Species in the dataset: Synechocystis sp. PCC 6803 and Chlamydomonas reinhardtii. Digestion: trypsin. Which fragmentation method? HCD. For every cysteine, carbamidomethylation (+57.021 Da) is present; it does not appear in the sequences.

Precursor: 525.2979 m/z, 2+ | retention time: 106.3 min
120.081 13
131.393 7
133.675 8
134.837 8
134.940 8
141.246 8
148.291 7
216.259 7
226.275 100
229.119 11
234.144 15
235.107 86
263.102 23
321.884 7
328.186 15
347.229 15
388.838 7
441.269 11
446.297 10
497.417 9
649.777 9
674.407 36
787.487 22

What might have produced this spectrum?
DFIDIVLSK
Posterior probability: 99%

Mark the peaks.
120.081: immonium F | 229.119: ID internal | 234.144: y2 | 235.107: a2 | 263.102: b2 | 328.186: DIV internal | 347.229: y3 | 441.269: IDIV internal | 446.297: y4 | 674.407: y6 | 787.487: y7